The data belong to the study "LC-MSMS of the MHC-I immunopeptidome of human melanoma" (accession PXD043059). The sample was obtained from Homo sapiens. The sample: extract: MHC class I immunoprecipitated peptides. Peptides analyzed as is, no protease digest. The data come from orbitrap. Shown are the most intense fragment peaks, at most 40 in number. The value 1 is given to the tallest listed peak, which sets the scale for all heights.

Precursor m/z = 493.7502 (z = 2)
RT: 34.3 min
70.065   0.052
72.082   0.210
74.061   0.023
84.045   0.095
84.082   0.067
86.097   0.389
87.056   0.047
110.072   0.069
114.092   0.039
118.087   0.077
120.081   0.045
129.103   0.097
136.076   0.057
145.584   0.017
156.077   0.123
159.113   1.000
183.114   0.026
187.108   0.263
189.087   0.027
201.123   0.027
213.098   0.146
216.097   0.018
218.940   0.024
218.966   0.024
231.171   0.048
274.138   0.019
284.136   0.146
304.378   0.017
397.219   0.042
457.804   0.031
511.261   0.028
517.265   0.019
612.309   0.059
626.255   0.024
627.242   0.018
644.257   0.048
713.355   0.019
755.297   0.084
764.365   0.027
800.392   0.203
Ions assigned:
- 156.077: y1 +H
- 213.098: y2 +G
- 284.136: y3 +A
- 397.219: y4 +I
- 511.261: y5 +N
- 612.309: y6 +T
- 713.355: y7 +T
- 800.392: y8 +S
- 187.108: b2 +SV
- 274.138: b3 +S
- 159.113: a2
- 189.087: ST internal
- 216.097: TN internal
- 72.082: immonium V
- 74.061: immonium T
- 86.097: immonium L/I
- 87.056: immonium N
- 110.072: immonium H
Candidates, best first: {"SVSTTNIAGH": 0.99}
Formula: C40H67N13O16
Protein match: Rho guanine nucleotide exchange factor 2 (ARHGEF2, Q92974)
Position in protein: 149-158
Observed mass: 985.486 Da
Stretches of unproven order: S1-V2